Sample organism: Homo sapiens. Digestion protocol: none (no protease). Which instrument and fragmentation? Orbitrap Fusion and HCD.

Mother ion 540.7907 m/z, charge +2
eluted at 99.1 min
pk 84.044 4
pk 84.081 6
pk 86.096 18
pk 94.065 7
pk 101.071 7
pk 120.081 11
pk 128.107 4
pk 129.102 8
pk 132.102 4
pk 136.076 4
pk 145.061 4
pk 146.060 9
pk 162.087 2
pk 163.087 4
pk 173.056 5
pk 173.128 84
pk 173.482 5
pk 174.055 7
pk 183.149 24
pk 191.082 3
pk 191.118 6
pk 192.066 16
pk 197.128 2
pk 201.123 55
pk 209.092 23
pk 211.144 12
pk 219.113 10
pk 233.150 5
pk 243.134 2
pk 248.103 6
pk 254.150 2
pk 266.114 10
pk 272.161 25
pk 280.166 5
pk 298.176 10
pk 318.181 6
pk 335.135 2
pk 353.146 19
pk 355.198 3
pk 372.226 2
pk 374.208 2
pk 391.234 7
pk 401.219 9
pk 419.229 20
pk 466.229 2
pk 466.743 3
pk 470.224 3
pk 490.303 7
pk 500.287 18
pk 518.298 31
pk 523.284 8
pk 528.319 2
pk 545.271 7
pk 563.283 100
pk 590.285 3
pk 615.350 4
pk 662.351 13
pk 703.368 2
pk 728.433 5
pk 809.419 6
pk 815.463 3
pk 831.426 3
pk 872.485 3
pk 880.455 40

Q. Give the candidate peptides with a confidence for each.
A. TVFNTVWTL, probability 0.99

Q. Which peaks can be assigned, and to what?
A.
y1 132.102
y2 233.150
y3 419.229
y4 518.298
y7 880.455
b2 201.123
b5 563.283
b6 662.351
y3-H2O 401.219
y4-H2O 500.287
b5-H2O 545.271
a2 173.128
Imm-L/I 86.096
Imm-F 120.081

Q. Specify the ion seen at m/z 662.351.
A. You are looking at b6 at m/z 662.351, which corresponds to the first 6 residues (TVFNTV), charge 1+.

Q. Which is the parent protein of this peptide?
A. Group XIIB secretory phospholipase A2-like protein (PLA2G12B, Q9BX93), residues 164 to 172.

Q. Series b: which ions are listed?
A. b2, b5 and b6.

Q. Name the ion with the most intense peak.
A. m/z 563.283 is due to b5, that is, the first 5 residues (TVFNT), charge 1+.